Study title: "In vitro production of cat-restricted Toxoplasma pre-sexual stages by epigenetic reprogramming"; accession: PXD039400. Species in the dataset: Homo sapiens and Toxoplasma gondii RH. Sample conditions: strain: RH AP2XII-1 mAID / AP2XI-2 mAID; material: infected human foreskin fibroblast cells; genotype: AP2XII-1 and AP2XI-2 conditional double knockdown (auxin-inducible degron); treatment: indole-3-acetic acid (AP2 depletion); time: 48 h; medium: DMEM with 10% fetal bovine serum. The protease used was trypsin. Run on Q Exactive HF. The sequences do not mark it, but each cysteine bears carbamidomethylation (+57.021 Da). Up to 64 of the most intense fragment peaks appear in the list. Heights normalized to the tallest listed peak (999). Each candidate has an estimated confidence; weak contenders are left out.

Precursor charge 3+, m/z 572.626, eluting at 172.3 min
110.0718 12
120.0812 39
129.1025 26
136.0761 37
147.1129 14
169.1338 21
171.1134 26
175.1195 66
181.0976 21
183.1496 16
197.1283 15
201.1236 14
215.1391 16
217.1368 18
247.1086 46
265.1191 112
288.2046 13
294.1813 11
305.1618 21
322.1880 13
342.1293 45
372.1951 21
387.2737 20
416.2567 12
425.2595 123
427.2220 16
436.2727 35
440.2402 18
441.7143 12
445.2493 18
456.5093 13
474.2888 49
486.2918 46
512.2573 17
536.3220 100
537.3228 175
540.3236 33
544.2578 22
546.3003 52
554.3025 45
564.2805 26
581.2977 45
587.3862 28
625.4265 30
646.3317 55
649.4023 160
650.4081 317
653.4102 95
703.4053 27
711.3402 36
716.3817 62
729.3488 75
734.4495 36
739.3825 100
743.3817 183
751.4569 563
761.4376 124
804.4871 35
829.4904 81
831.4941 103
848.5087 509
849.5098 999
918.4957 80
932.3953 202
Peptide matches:
  LMPKPDGSFPGDWLR: 0.90
Monoisotopic mass: 1714.8501 Da | Matched intensity: 11% | Cleavages seen: 7 of 14 | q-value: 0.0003 | From protein: Putative transmembrane protein (BN1205_073580, B9PKK5) | Position in protein: 44-58
What each peak is: 743.3817: y6+, 739.3825: b7+, 175.1195: y1+, 646.3317: y5+, 474.2888: y3+, 120.0812: imm(F), 564.2805: b11++, 372.1951: y6++, 217.1368: a2+, 288.2046: y2+